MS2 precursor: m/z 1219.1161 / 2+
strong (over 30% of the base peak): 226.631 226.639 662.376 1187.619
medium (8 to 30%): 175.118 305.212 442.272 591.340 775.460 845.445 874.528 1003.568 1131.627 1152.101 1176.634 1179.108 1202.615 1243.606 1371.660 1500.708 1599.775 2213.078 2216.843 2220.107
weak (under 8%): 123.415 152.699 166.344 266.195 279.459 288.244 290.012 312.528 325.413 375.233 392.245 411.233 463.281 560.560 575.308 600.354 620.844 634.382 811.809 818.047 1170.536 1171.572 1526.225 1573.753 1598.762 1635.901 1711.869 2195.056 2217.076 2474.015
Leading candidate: [TMTpro]-SAQALVEQM[Oxidation]ANEGVNAESIR (secure, 99%)
Modifications: a TMTpro tag on the N-terminus and oxidation on M9 | Molecular formula: C94[13C]7H170N28[15N]2O37S | Theoretical neutral mass: 2436.2239 Da | Mass error: -2.6 ppm | Share of listed intensity explained: 28% | Cleavages seen: 12 of 19 | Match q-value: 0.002 | Protein: Dystrophin (Dmd, P11531) | Residues: 785-804 | Organism: Mus musculus
Fragment assignments:
| m/z | ion |
|---|---|
| 175.118 | y1 |
| 305.212 | cleaved tag |
| 375.233 | y3 |
| 392.245 | b1 |
| 463.281 | b2 |
| 575.308 | y5 |
| 591.340 | b3 |
| 634.382 | a4 |
| 662.376 | b4 |
| 775.460 | b5 |
| 845.445 | y8 |
| 874.528 | b6 |
| 1003.568 | b7 |
| 1131.627 | b8 |
| 1598.762 | y15-CH4SO |
| 1711.869 | y16-CH4SO |

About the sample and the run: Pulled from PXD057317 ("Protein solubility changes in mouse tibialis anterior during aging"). organism=Mus musculus. Conditions of this sample: material: tibialis anterior muscle; fraction: 42. The proteins underwent trypsin digestion. Instrument: Orbitrap Exploris 480 (fragmentation by HCD).